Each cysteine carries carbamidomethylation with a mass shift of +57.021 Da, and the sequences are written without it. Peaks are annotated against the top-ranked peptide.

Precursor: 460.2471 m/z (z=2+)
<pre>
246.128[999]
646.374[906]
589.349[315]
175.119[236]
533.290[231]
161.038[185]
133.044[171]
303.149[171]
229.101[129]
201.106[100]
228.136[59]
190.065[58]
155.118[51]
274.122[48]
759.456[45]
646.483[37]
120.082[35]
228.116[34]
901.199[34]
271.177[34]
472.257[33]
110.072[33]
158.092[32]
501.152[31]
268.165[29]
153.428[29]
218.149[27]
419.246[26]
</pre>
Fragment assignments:
  175.119 y1 +R
  419.246 y3 +ML
  533.290 y4 +N
  646.374 y5 +L
  759.456 y6 +I
  274.122 b2 +CI
  158.092 y1-NH3
  271.177 y2-NH3
  133.044 a1
  246.128 a2
  228.136 internal LN
  472.257 internal ILNM
Proposed sequence: CILNMLR 99%
PTMs: only the fixed ones; Explained intensity: 68%; Protein: Endoplasmic reticulum aminopeptidase 1 (ERAP1, Q9NZ08); Protein's organism: Homo sapiens; Residues whose order the peaks leave open: M5-L6

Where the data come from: The material is from Homo sapiens. Cleaved with trypsin. Instrument: Q Exactive; fragmentation: HCD.